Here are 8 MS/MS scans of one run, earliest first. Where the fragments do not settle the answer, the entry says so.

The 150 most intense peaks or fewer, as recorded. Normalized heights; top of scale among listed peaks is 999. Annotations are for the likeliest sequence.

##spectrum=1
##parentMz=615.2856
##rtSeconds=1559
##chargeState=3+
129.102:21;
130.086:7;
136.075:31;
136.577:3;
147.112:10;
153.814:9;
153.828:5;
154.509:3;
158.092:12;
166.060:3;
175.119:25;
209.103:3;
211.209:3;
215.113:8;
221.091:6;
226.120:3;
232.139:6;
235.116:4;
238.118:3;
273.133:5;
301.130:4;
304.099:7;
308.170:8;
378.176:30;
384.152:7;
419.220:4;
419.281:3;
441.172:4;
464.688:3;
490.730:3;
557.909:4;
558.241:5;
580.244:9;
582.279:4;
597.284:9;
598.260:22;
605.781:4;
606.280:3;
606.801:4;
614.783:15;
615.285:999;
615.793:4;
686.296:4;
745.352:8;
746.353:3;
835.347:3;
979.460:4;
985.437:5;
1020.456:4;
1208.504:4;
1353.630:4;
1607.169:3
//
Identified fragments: 147.11 y1 +K, 419.22 y4 +SGQ, 582.28 y5 +Y, 745.35 y6 +Y, 979.46 y8 +PH, 1208.50 y10 +DN, 686.30 y11^2 +Y, 557.91 y13^3 +HY, 308.17 b3 +VAH, 129.10 y1-H2O, 130.09 y1-NH3, 136.08 imm. Y, 558.24 y13^3 13C, 746.35 y6 13C
Hits:
1. VAHYYDNPHYYSGQK picked at isotope +2 (prob. 0.99)
Monoisotopic mass: 1840.8169 Da
Measured neutral mass: 1842.835 Da (M+2 peak)
Order not shown by the fragments: V1-A2, D6-N7, P8-H9, S12-Q14

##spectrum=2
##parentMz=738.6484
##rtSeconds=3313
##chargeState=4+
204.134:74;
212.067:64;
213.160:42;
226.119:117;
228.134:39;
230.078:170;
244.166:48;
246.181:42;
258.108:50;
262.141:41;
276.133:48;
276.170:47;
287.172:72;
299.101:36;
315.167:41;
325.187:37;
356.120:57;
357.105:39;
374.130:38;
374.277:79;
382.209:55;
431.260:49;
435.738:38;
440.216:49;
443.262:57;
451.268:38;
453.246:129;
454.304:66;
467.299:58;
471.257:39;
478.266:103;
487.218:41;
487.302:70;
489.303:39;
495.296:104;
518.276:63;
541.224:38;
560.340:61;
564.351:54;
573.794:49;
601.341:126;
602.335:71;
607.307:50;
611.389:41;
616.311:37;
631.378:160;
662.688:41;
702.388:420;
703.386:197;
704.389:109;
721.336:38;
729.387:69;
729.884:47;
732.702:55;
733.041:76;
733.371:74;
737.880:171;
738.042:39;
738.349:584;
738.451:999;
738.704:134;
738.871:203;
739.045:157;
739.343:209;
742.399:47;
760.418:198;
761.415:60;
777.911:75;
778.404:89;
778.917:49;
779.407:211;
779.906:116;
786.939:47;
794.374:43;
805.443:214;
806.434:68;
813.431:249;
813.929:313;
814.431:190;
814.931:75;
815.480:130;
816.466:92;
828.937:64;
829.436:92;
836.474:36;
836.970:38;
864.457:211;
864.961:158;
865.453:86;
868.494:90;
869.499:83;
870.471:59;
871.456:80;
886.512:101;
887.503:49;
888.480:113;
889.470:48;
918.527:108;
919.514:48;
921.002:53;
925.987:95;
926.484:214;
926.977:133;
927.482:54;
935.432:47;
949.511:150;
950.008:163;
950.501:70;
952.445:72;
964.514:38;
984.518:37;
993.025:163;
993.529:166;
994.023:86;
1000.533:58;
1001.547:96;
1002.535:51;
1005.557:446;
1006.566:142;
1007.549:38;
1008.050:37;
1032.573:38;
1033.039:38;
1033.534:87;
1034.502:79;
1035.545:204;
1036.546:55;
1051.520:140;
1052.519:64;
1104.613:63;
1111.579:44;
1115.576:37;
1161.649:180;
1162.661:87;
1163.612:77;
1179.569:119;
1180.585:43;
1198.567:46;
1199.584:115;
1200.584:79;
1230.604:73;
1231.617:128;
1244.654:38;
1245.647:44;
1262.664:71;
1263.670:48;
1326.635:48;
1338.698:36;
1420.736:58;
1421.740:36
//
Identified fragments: 487.30 y4, 601.34 y5 +N, 702.39 y6 +T, 815.48 y7 +I, 886.51 y8 +A, 1001.55 y9 +N(+0.98), 805.44 y15^2, 213.16 b2 +VL, 451.27 b4 +TH, 564.35 b5 +I, 1244.65 b11, 777.91 b14^2 +PNV, 813.43 b15^2 +A, 925.99 b17^2 +PQ, 1033.04 b19^2 +VN(+0.98), 868.49 y8-H2O, 984.52 y9-NH3, 453.25 b8-NH3^2, 325.19 internal PQV, 382.21 internal PNVA, 440.22 internal PQVN(+0.98), 703.39 y6 13C, 704.39 y6 13C2, 813.93 b15^2 13C, 814.43 b15^2 13C2, 814.93 b15^2 13C3, 869.50 y8-H2O 13C, 926.48 b17^2 13C, 926.98 b17^2 13C2, 927.48 b17^2 13C3, 1033.53 b19^2 13C, 1245.65 b11 13C
Hits:
1. VLTHIMNLANHPNVAPQVN(+0.98)AITNAQLR picked at isotope +1 (prob. 0.80)
2. something else (prob. 0.20)
Measured neutral mass: 2950.564 Da (M+1 peak)

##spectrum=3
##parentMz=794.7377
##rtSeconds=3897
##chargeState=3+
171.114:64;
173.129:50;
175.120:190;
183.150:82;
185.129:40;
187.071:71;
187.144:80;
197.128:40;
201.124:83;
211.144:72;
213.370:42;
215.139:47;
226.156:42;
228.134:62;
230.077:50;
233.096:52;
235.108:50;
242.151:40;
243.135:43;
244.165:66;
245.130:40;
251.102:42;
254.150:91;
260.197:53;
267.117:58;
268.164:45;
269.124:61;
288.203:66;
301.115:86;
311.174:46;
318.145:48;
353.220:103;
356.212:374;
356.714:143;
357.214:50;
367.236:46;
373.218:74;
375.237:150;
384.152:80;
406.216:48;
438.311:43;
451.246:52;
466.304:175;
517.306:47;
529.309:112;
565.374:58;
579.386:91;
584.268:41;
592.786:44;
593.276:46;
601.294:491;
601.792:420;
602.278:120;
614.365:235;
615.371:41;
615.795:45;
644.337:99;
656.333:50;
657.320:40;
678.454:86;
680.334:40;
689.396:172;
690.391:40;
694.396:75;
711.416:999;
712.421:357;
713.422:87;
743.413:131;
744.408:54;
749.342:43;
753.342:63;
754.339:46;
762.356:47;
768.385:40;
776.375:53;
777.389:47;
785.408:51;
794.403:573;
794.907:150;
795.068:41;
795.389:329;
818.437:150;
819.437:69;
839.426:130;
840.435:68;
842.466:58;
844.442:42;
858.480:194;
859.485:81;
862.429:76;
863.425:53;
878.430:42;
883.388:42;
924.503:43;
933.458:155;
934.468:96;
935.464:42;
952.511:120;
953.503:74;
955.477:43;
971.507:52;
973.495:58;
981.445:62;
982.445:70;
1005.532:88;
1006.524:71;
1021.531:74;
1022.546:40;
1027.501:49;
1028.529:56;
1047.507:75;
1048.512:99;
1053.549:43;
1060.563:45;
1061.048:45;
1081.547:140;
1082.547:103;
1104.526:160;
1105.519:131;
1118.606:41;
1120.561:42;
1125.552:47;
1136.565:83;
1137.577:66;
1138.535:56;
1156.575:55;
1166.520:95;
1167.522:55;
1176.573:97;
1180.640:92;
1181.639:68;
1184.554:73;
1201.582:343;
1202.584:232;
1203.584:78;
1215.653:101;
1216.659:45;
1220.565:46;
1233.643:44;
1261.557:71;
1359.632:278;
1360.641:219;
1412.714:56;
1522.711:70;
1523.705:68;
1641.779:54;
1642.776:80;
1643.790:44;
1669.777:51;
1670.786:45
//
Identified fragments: 175.12 y1 +R, 288.20 y2 +L, 517.31 y4 +TQ, 614.37 y5 +P, 711.42 y6 +P, 356.21 y6^2, 858.48 y7 +F, 1021.53 y8 +Y, 1136.57 y9 +D, 451.25 b3 +FFR, 768.39 b6 +PGY, 839.43 b7 +A, 952.51 b8 +I, 1081.55 b9 +E, 1359.63 b11 +YD, 680.33 b11^2, 1522.71 b12 +Y, 1669.78 b13 +F, 694.40 y6-NH3, 753.34 b12-NH3^2, 1053.55 a9, 1641.78 a13, 318.15 internal PGY, 356.71 y6^2 13C, 357.21 y6^2 13C2, 615.37 y5 13C, 712.42 y6 13C, 713.42 y6 13C2, 840.44 b7 13C, 859.49 y7 13C, 1082.55 b9 13C, 1137.58 y9 13C, 1360.64 b11 13C, 1523.71 b12 13C, 1642.78 a13 13C, 1643.79 a13 13C2, 1670.79 b13 13C
Hits:
1. FFRPGYAIEYDYFPPTQLR picked at isotope +2 (prob. 0.99)
Monoisotopic mass: 2379.1688 Da
Measured neutral mass: 2381.191 Da (M+2 peak)
Order not shown by the fragments: F1-R3, P4-Y6, T16-Q17

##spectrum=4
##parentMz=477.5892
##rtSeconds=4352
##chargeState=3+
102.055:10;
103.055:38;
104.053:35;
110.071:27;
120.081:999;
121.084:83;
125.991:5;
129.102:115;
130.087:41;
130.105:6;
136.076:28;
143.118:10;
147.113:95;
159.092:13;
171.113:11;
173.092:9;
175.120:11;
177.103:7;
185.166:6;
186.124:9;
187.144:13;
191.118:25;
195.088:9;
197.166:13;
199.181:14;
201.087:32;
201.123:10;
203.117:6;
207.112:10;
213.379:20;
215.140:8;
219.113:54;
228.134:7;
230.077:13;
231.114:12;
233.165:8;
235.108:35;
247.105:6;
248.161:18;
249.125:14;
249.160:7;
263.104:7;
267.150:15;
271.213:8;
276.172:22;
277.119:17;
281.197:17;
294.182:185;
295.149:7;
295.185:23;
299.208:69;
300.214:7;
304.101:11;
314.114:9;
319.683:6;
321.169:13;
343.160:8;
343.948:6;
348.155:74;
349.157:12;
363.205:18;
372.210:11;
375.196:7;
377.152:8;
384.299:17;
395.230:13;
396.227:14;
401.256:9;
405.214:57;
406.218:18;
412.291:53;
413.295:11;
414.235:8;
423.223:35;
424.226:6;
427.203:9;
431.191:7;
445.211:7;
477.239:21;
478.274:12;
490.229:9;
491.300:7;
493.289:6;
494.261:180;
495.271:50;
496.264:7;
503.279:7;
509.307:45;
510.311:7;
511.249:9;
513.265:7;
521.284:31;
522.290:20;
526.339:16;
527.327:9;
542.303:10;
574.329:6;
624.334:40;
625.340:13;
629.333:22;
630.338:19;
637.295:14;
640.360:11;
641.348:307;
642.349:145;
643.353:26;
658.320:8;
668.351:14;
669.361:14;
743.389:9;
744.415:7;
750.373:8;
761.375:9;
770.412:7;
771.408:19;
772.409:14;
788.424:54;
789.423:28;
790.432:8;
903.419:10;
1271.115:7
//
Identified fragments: 147.11 y1 +K, 294.18 y2 +F, 423.22 y3 +E, 494.26 y4 +A, 321.17 y5^2 +F, 903.42 y7 +DF, 186.12 b2 +KG, 299.21 b3 +I, 412.29 b4 +L, 526.34 b5 +N, 788.42 b7 +DF, 129.10 y1-H2O, 130.09 y1-NH3, 276.17 y2-H2O, 405.21 y3-H2O, 281.20 b3-H2O, 509.31 b5-NH3, 624.33 b6-NH3, 770.41 b7-H2O, 771.41 b7-NH3, 271.21 a3, 384.30 a4, 143.12 internal GI-CO, 171.11 internal GI, 173.09 internal AE-CO, 191.12 internal FA-CO, 201.09 internal AE, 219.11 internal FA, 228.13 internal LN, 230.08 internal ND, 235.11 internal DF-CO, 249.13 internal EF-CO, 263.10 internal DF, 277.12 internal EF, 343.16 internal LND, 348.16 internal FAE, 490.23 internal LNDF, 102.06 imm. E, 120.08 imm. F, 121.08 imm. F 13C, 130.11 y1-H2O 13C, 295.19 y2 13C, 300.21 b3 13C, 349.16 internal FAE 13C, 406.22 y3-H2O 13C, 413.30 b4 13C, 424.23 y3 13C, 510.31 b5-NH3 13C, 625.34 b6-NH3 13C, 772.41 b7-NH3 13C, 789.42 b7 13C, 790.43 b7 13C2
Hits:
1. KGILNDFFAEFK picked at isotope +2 (prob. 0.99)
Monoisotopic mass: 1427.7449 Da
Measured neutral mass: 1429.746 Da (M+2 peak)
Order not shown by the fragments: K1-G2, D6-F7

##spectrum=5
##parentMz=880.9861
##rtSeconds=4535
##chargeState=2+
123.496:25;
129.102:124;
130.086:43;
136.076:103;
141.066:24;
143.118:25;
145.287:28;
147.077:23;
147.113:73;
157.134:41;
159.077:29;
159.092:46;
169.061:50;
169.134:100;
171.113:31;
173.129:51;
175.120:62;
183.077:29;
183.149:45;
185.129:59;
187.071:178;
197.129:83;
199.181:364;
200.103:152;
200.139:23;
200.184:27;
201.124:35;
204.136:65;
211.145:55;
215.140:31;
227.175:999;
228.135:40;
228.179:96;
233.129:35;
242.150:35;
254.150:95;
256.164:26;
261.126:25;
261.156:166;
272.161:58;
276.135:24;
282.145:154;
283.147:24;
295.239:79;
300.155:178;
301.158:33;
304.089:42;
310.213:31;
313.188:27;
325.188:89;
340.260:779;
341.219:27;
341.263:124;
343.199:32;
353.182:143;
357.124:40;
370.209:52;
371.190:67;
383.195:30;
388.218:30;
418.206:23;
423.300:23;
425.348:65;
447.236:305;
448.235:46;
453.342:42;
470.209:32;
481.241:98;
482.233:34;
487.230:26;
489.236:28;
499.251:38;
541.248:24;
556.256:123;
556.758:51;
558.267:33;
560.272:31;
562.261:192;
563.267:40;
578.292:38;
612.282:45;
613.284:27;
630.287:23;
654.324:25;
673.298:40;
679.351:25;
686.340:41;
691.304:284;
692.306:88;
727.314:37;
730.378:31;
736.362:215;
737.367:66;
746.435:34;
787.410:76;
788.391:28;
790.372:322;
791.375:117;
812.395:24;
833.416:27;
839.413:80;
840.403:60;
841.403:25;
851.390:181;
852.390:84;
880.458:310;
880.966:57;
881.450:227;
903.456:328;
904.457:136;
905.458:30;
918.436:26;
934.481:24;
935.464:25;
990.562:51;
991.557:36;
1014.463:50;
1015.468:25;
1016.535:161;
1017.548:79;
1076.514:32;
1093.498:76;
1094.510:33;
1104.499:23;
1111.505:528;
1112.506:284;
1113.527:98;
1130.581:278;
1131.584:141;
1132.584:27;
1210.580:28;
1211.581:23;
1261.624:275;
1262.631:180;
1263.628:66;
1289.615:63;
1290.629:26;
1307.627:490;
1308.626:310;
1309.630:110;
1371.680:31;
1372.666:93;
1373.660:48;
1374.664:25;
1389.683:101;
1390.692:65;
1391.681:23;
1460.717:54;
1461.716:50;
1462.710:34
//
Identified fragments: 147.11 y1 +K, 204.14 y2 +G, 578.29 y5 +STW, 736.36 y7 +GT, 851.39 y8 +D, 1014.46 y9 +Y, 1111.51 y10 +P, 556.26 y10^2, 1210.58 y11 +V, 1307.63 y12 +P, 227.18 b2 +II, 340.26 b3 +L, 453.34 b4 +I, 129.10 y1-H2O, 130.09 y1-NH3, 1093.50 y10-H2O, 1289.62 y12-H2O, 199.18 a2, 425.35 a4, 141.07 internal GT-H2O, 159.08 internal GT, 169.13 internal PV-CO, 183.15 internal IP-CO, 197.13 internal PV, 211.15 internal IP, 233.13 internal PY-CO, 261.13 internal PY, 310.21 internal IPV, 136.08 imm. Y, 159.09 imm. W, 200.18 a2 13C, 228.18 b2 13C, 341.26 b3 13C, 556.76 y10^2 13C, 737.37 y7 13C, 852.39 y8 13C, 1015.47 y9 13C, 1094.51 y10-H2O 13C, 1112.51 y10 13C, 1211.58 y11 13C, 1290.63 y12-H2O 13C, 1308.63 y12 13C, 1309.63 y12 13C2
Hits:
1. IILIPVPYDGTSTWGK picked at isotope +1 (prob. 0.99)
Monoisotopic mass: 1758.9556 Da
Measured neutral mass: 1759.958 Da (M+1 peak)
Order not shown by the fragments: G10-T11, S12-W14

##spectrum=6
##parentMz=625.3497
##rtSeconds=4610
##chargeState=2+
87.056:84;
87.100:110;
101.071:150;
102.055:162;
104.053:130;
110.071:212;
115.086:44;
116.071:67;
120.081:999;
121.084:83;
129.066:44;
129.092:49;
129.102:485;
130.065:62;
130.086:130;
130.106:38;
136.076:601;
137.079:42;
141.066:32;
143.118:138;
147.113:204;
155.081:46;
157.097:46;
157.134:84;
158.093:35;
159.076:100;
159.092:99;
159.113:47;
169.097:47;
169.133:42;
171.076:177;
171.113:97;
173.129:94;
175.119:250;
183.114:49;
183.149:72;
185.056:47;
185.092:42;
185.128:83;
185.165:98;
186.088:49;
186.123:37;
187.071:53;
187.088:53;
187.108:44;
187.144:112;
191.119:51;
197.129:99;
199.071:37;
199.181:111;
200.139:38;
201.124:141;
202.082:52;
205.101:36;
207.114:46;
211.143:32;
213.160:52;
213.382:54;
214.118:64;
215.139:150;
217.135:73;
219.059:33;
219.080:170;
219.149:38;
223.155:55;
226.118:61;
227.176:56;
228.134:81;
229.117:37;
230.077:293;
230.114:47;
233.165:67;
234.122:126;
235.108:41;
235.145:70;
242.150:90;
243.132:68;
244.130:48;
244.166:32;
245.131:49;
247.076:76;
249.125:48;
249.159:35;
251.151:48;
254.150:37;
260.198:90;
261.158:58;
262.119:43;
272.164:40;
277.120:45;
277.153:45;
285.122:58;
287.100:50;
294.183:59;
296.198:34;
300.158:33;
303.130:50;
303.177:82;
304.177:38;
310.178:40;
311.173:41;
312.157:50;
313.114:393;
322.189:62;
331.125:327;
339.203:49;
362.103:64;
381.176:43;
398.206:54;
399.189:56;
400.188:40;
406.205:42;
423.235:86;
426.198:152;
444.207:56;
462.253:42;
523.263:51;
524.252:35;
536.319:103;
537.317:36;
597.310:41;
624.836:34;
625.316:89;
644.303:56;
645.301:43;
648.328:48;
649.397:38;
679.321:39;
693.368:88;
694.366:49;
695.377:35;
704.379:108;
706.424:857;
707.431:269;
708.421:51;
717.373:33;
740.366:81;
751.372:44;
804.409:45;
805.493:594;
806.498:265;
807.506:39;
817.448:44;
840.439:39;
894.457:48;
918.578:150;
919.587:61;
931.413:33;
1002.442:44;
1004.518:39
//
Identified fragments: 175.12 y1 +R, 322.19 y2 +F, 423.24 y3 +T, 536.32 y4 +I, 649.40 y5 +L, 706.42 y6 +G, 805.49 y7 +V, 918.58 y8 +L, 230.08 b2 +DN, 331.13 b3 +T, 444.21 b4 +L, 158.09 y1-NH3, 304.18 y2-H2O, 406.21 y3-NH3, 313.11 b3-H2O, 426.20 b4-H2O, 202.08 a2, 303.13 a3, 87.06 imm. N, 120.08 imm. F, 121.08 imm. F 13C, 537.32 y4 13C, 707.43 y6 13C, 806.50 y7 13C, 807.51 y7 13C2, 919.59 y8 13C
Hits:
1. DNTLVGLITFR picked at isotope +1 (prob. 0.99)
Monoisotopic mass: 1247.6874 Da
Measured neutral mass: 1248.685 Da (M+1 peak)
Order not shown by the fragments: D1-N2

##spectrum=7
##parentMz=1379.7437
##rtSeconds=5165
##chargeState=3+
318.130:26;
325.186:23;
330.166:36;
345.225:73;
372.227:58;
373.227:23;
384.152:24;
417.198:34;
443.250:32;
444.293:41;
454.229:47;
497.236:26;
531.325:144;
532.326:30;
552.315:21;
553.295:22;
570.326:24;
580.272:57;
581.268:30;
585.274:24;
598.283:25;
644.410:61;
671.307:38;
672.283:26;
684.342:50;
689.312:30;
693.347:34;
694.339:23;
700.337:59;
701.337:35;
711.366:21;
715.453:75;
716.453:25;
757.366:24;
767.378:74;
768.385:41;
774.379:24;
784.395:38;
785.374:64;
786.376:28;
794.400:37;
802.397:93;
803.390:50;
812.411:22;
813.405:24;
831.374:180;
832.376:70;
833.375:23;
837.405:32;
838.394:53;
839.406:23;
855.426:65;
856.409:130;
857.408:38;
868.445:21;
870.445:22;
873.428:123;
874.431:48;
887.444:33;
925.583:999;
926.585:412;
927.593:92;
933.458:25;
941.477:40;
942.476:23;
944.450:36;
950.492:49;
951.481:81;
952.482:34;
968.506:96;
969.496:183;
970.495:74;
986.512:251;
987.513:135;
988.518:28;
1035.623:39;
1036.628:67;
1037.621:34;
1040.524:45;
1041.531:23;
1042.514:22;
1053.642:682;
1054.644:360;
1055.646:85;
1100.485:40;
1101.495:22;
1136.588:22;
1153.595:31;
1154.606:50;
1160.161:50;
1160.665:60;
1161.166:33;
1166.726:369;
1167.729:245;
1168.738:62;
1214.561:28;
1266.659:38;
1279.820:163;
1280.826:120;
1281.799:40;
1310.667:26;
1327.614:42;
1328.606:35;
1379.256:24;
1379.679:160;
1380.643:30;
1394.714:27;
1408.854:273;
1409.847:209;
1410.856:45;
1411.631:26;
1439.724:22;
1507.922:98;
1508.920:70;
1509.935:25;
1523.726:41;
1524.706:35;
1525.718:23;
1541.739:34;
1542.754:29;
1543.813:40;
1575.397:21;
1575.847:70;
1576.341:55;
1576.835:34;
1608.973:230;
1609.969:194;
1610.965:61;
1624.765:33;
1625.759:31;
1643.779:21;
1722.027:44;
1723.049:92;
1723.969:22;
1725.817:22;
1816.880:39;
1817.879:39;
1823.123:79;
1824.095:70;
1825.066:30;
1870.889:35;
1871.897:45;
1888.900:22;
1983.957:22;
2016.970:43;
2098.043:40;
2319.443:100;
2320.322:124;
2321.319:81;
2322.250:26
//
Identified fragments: 345.23 y3 +GLR, 444.29 y4 +V, 531.33 y5 +S, 644.41 y6 +L, 715.45 y7 +A, 925.58 y9 +PI, 1053.64 y10 +Q, 1166.73 y11 +I, 1279.82 y12 +L, 1408.85 y13 +E, 1507.92 y14 +V, 1608.97 y15 +T, 2320.32 y22, 1575.85 y30^2, 318.13 b3 +TTD, 417.20 b4 +V, 689.31 b7 +TGN, 802.40 b8 +I, 873.43 b9 +A, 986.51 b10 +L, 1154.61 b12 +PA, 1816.88 b18, 1035.62 y10-H2O, 671.31 b7-H2O, 672.28 b7-NH3, 785.37 b8-NH3, 855.43 b9-H2O, 856.41 b9-NH3, 968.51 b10-H2O, 969.50 b10-NH3, 1136.59 b12-H2O, 325.19 internal PAGV, 330.17 internal N(+0.98)LT, 443.25 internal N(+0.98)LTI, 454.23 internal PAGVE, 585.27 internal PAGVEM, 532.33 y5 13C, 716.45 y7 13C, 786.38 b8-NH3 13C, 857.41 b9-NH3 13C, 874.43 b9 13C, 926.59 y9 13C, 927.59 y9 13C2, 970.50 b10-NH3 13C, 987.51 b10 13C, 988.52 b10 13C2, 1036.63 y10-H2O 13C, 1054.64 y10 13C, 1055.65 y10 13C2, 1167.73 y11 13C, 1168.74 y11 13C2, 1280.83 y12 13C, 1409.85 y13 13C, 1410.86 y13 13C2, 1508.92 y14 13C, 1509.94 y14 13C2, 1576.34 y30^2 13C, 1576.84 y30^2 13C2, 1609.97 y15 13C, 1610.97 y15 13C2, 1817.88 b18 13C, 2321.32 y22 13C
Hits:
1. TTDVTGNIALPAGVEMVM(+15.99)PGDN(+0.98)LTITVELIQPIALSVGLR picked at isotope +1 (prob. 0.35)
2. TTDVTGNIALPAGVEMVM(+15.99)PGDNLTITVELIQPIALSVGLR picked at isotope +2 (prob. 0.30)
3. TTDVTGNIALPAGVEM(+15.99)VMPGDNLTITVELIQPIALSVGLR picked at isotope +2 (prob. 0.20)
Measured neutral mass: 4136.209 Da (M+1 peak)

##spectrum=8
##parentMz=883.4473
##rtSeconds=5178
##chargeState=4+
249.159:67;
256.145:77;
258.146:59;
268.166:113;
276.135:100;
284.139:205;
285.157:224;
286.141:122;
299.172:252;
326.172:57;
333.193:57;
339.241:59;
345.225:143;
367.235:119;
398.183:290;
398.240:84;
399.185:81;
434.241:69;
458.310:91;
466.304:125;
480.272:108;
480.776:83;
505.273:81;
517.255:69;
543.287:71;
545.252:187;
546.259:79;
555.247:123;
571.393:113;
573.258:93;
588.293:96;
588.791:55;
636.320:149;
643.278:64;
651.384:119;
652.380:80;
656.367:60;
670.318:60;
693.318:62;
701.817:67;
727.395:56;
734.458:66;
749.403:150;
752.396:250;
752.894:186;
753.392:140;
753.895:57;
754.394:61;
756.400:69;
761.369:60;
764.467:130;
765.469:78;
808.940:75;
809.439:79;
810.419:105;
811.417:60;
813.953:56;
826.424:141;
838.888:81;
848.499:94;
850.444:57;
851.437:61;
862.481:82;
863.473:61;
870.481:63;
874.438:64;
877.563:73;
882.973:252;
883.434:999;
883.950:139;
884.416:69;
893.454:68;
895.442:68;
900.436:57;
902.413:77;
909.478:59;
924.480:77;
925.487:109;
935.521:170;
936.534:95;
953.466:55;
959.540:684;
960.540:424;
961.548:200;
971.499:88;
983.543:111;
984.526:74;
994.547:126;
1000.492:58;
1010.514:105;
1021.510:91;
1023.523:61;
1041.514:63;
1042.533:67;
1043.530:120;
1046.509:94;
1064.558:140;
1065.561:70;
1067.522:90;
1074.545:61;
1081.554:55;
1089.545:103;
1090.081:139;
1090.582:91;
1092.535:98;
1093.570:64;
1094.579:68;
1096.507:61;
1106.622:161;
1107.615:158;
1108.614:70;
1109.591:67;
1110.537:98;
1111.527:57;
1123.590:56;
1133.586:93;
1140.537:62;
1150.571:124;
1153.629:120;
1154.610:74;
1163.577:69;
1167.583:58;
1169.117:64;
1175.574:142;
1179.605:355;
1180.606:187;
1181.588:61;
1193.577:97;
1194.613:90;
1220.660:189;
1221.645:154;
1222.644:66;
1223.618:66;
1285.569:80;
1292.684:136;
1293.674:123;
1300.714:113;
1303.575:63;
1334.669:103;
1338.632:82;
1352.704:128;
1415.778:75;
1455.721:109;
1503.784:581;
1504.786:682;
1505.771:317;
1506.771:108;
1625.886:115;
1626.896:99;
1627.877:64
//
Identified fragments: 543.29 y5, 656.37 y6 +I, 983.54 y9 +DIV, 1300.71 y12 +FGI, 434.24 y12^3, 1415.78 y13 +D, 1625.89 y15 +PI, 870.48 y16^2 +N, 1090.08 y20^2, 1133.59 y21^2 +S, 1169.12 y22^2 +A, 285.16 b3 +NGL, 756.40 y14-NH3^2, 925.49 y17-H2O^2, 1081.55 y20-NH3^2, 1455.72 y27-NH3^2, 1090.58 y20^2 13C, 1626.90 y15 13C
Hits:
1. NGLVSMIDNTFASPVN(+0.98)QNPIDFGIDIVIHSATK picked at isotope +2 (prob. 0.20)
2. NGLVSMIDNTFASPVNQN(+0.98)PIDFGIDIVIHSATK picked at isotope +2 (prob. 0.05)
3. something else (prob. 0.75)
Measured neutral mass: 3529.760 Da (M+2 peak)

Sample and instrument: The origin of the sample is Maribacter sp. MAR_2009_72. Conditions of this sample: strain: MAR_2009_72 (DSM 29384); material: cells; medium: HaHa_100V with 0.3 g/L casamino acids; treatment: galactose; dose: 2 g/L; time: harvest at OD600 0.25. The protease used was trypsin. Run on Q Exactive HF, fragmented with HCD.